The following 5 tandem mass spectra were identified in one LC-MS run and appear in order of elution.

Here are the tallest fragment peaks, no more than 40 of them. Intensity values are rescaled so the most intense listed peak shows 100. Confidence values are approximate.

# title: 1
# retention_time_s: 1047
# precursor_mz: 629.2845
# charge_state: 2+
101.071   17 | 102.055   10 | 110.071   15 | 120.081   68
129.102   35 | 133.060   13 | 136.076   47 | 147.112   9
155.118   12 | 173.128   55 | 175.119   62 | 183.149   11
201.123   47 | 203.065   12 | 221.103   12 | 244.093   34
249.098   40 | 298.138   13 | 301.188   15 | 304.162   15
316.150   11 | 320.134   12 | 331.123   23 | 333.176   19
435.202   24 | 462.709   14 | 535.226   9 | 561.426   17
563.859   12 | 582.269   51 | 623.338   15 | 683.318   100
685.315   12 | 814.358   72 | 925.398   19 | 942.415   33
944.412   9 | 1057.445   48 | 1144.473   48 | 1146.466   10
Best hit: LSDQMTFMER (confidence 99%)
PTMs: none | Precursor neutral mass: 1256.554 Da
Marked peaks: 175.12 y1, 304.16 y2, 435.20 y3, 582.27 y4, 683.32 y5, 814.36 y6, 942.42 y7, 1057.45 y8, 1144.47 y9, 201.12 b2, 316.15 b3, 925.40 y7-17, 462.71 y7-18^2, 298.14 b3-18, 173.13 a2, 203.07 int SD, 244.09 int DQ, 331.12 int SDQ, 101.07 Imm-Q, 102.06 Imm-E, 120.08 Imm-F

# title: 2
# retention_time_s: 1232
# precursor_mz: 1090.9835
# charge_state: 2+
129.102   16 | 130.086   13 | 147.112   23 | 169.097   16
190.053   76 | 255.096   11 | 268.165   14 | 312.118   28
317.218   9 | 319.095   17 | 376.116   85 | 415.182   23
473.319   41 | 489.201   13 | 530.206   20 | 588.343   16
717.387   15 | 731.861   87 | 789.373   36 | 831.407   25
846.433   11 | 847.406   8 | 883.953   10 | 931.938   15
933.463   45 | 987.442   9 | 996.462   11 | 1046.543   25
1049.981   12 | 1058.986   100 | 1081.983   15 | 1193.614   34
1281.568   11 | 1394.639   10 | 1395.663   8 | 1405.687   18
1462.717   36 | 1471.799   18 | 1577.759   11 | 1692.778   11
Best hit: [Acetyl]-M[Oxidation]EGLDDGPDFLSEEDRGLK (confidence 99%)
PTMs: acetylation on the N-terminus and oxidation on M1 | From protein: Sorting nexin-6 (SNX6, Q9UNH7) | Precursor neutral mass: 2179.952 Da
Marked peaks: 147.11 y1, 317.22 y3, 473.32 y4, 588.34 y5, 717.39 y6, 846.43 y7, 933.46 y8, 1046.54 y9, 1193.61 y10, 1405.69 y12, 1462.72 y13, 731.86 y13^2, 789.37 y14^2, 1692.78 y15, 931.94 y17^2, 996.46 y18^2, 190.05 b1, 319.10 b2, 376.12 b3, 489.20 b4, 129.10 y1-18, 130.09 y1-17, 255.10 b2-64, 312.12 b3-64, 1058.99 precursor-64^2, 1081.98 precursor-18^2, 415.18 int EGLD

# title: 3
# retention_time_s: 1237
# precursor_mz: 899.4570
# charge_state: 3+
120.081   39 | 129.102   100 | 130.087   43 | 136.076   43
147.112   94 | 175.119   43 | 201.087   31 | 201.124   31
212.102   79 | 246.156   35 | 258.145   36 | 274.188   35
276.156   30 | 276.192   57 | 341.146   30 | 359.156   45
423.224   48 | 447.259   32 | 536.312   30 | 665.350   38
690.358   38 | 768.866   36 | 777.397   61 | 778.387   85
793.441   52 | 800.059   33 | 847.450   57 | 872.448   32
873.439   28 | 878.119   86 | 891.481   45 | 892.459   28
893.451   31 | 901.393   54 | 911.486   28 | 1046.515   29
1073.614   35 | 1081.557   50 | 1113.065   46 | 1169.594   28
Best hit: GTAELM[Oxidation]QQKEATTEQQLKELFEK (confidence 90%)
PTMs: oxidation on M6 | From protein: Betaine--homocysteine S-methyltransferase 1 (BHMT, Q93088) | Precursor neutral mass: 2695.349 Da
Marked peaks: 147.11 y1, 276.16 y2, 423.22 y3, 536.31 y4, 665.35 y5, 793.44 y6, 847.45 y14^2, 911.49 y15^2, 1113.07 y18^2, 1169.59 y19^2, 359.16 b4, 129.10 y1-18, 130.09 y1-17, 258.15 y2-18, 212.10 b3-18, 341.15 b4-18, 878.12 precursor-64^3, 893.45 precursor-18^3, 201.09 int AE, 120.08 Imm-F

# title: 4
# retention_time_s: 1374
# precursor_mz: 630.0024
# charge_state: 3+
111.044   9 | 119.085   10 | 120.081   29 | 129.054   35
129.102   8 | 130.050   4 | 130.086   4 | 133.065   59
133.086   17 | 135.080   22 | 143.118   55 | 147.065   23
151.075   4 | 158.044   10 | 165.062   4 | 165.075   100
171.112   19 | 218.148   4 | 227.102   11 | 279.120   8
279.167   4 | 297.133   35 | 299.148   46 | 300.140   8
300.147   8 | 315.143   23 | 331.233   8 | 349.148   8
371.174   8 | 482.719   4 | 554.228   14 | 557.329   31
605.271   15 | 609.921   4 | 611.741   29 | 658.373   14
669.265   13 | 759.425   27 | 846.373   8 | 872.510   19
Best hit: GIGN[Deamidated]GFPMAAVITTPEIAK (confidence 90%)
PTMs: deamidation on N4 | From protein: Alanine--glyoxylate aminotransferase 2, mitochondrial (AGXT2, Q9BYV1) | Precursor neutral mass: 1886.985 Da
Marked peaks: 218.15 y2, 331.23 y3, 557.33 y5, 279.17 y5^2, 658.37 y6, 759.43 y7, 872.51 y8, 171.11 b2, 846.37 b9, 129.10 y1-18, 130.09 y1-17, 143.12 a2, 371.17 int PMAA, 120.08 Imm-F

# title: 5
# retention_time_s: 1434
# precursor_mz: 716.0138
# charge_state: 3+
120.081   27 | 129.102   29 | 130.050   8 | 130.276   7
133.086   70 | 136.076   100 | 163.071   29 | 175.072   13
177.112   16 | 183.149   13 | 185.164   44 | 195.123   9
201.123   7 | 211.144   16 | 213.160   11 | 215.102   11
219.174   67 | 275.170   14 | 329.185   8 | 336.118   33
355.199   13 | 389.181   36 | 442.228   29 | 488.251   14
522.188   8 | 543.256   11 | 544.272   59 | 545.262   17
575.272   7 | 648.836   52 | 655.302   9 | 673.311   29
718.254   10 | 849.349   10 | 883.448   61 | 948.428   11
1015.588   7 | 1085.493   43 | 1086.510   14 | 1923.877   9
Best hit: DGYADIVDVLN[Deamidated]SPLEGPDQK (confidence 90%)
PTMs: deamidation on N11 | Precursor neutral mass: 2145.020 Da
Marked peaks: 275.17 y2, 544.27 y5, 673.31 y6, 883.45 y8, 442.23 y8^2, 1085.49 y10, 543.26 y10^2, 336.12 b3, 522.19 b5, 849.35 b8, 948.43 b9, 129.10 y1-18, 655.30 y6-18, 183.15 int PL-28, 185.16 int IV-28, 211.14 int PL, 213.16 int IV, 215.10 int VD, 136.08 Imm-Y

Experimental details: Organism of origin: Homo sapiens. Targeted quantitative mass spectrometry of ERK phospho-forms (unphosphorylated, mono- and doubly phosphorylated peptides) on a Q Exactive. The digesting enzyme was trypsin. For these spectra the fragmentation method was HCD.